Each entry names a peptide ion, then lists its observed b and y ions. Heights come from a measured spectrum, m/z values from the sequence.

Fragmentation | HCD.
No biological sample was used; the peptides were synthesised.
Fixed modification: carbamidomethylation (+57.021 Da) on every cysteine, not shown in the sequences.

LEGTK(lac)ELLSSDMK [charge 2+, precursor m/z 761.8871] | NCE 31
147.113 51 y1
243.134 100 b2
278.153 58 y2
300.155 32 b3
393.180 10 y3
397.210 16 y7²⁺
480.212 31 y4
522.285 5 b9²⁺
561.789 17 y9²⁺
567.244 100 y5
601.319 10 b5
623.314 1 b11²⁺
640.824 14 y11²⁺
680.328 54 y6
730.362 20 b6
793.412 61 y7
843.446 16 b7
922.455 73 y8
1043.562 9 b9
1122.571 30 y9
1223.619 8 y10
1245.621 1 b11
1280.640 60 y11
1376.661 2 b12

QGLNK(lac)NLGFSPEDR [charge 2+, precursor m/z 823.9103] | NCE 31
175.119 45 y1
186.087 12 b2
290.146 12 y2
299.171 8 b3
413.214 9 b4
516.241 43 y4
603.273 47 y5
613.330 4 b5
731.370 1 y12²⁺
750.342 11 y6
807.363 100 y7
897.479 1 b8
920.447 15 y8
1034.490 29 y9
1228.632 2 b11
1234.606 6 y10
1348.649 8 y11

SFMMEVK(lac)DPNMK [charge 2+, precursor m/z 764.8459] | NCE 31
147.113 42 y1
235.108 91 b2
278.153 15 y2
366.148 37 b3
392.196 16 y3
489.249 100 y4
497.189 8 b4
604.276 17 y5
626.231 2 b5
725.300 4 b6
804.392 16 y6
903.460 26 y7
1032.503 29 y8
1163.543 25 y9
1294.584 11 y10

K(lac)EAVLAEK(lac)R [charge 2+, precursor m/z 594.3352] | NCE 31
175.119 100 y1
330.166 90 b2
375.235 33 y2
401.203 82 b3
500.271 11 b4
504.278 11 y3
575.315 40 y4
613.356 3 b5
684.393 3 b6
688.399 77 y5
787.467 56 y6
858.504 99 y7
987.547 37 y8
1013.551 1 b8

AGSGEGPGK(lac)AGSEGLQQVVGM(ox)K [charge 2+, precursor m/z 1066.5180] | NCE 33
147.113 32 y1
294.148 20 y2
351.170 100 y3
450.238 52 y4
549.307 27 y5
677.365 9 y6
805.424 30 y7
813.374 17 b9
837.430 9 y16²⁺
865.941 10 y17²⁺
884.411 11 b10
975.529 23 y9
1104.572 9 y10
1191.604 15 y11
1248.625 52 y12
1319.662 66 y13

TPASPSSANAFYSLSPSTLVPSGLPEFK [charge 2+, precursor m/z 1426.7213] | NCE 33
147.113 9 y1
199.108 8 b2
270.145 11 b3
294.181 26 y2
357.177 9 b4
520.277 69 y4
690.382 11 y6
874.467 100 y8
973.535 12 y9
1371.752 12 y13
1458.784 10 y14

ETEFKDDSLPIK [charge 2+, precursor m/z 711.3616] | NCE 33
147.113 64 y1
231.098 16 b2
260.197 15 y2
357.250 100 y3
360.140 13 b3
458.261 6 y8²⁺
531.795 16 y9²⁺
557.366 22 y5
646.840 9 y11²⁺
672.393 9 y6
787.420 34 y7
865.357 7 b7
915.515 28 y8
952.389 10 b8
1062.583 22 y9
1065.474 22 b9
1191.626 12 y10

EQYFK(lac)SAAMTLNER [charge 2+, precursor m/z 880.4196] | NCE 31
175.119 16 y1
258.108 59 b2
304.162 4 y2
418.204 18 y3
421.172 20 b3
531.289 11 y4
568.240 4 b4
596.803 7 y10²⁺
632.336 22 y5
670.337 1 y11²⁺
751.869 1 y12²⁺
763.377 28 y6
768.356 8 b5
834.414 34 y7
855.388 2 b6
905.451 38 y8
926.425 1 b7
992.483 100 y9
997.463 1 b8
1192.599 37 y10
1229.551 1 b10
1339.667 25 y11
1342.635 1 b11
1456.678 1 b12
1502.731 11 y12
1585.720 1 b13

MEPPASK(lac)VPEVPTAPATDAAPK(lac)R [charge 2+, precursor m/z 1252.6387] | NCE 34
261.090 19 b2
614.362 57 y5
912.450 20 b8
998.527 23 y9
1267.664 45 y12
1592.828 100 y15

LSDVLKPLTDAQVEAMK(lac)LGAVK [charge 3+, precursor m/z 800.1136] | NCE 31
147.113 80 y1
201.123 61 b2
246.181 29 y2
316.150 36 b3
317.218 17 y3
344.224 4 y6²⁺
374.240 100 y4
409.744 21 y7²⁺
415.219 20 b4
487.324 45 y5
528.303 51 b5
541.808 26 b10²⁺
559.318 70 y10²⁺
641.356 10 b12²⁺
687.440 36 y6
818.480 21 y7
889.518 50 y8
1013.050 12 b18²⁺
1018.560 95 y9
1041.561 3 b19²⁺
1082.609 34 b10
1117.629 19 y10
1153.646 14 b11
1245.687 3 y11
1281.705 11 b12
1380.773 12 b13
1711.894 11 b16

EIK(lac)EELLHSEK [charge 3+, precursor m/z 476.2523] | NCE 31
147.113 100 y1
243.134 25 b2
250.627 31 y4²⁺
276.155 23 y2
307.169 16 y5²⁺
351.171 4 b5²⁺
363.187 85 y3
363.711 12 y6²⁺
407.713 3 b6²⁺
428.232 14 y7²⁺
443.250 4 b3
492.753 43 y8²⁺
500.246 74 y4
572.293 10 b4
576.301 12 b9²⁺
592.812 73 y9²⁺
613.330 38 y5
649.354 4 y10²⁺
701.335 34 b5
726.414 26 y6
814.419 12 b6
855.457 25 y7
984.500 15 y8
1184.616 2 y9

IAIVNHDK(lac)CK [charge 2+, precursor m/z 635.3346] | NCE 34
147.113 47 y1
185.128 100 b2
298.213 48 b3
307.143 8 y2
763.410 12 b7

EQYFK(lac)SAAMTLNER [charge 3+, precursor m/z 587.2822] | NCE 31
175.119 51 y1
258.108 19 b2
266.148 1 y4²⁺
304.162 4 y2
384.682 7 b5²⁺
418.204 38 y3
421.172 22 b3
428.198 4 b6²⁺
463.716 5 b7²⁺
499.235 3 b8²⁺
531.289 59 y4
568.240 15 b4
632.336 100 y5
670.337 2 y11²⁺
763.377 53 y6
768.356 4 b5
834.414 75 y7
855.388 3 b6
905.451 7 y8
926.425 10 b7
992.483 35 y9
997.463 9 b8

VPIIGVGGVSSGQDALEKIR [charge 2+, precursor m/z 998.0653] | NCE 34
175.119 13 y1
197.128 2 b2
288.203 2 y2
310.213 1 b3
480.318 13 b5
636.408 2 b7
911.009 1 b19²⁺
1302.701 27 y12
1359.723 100 y13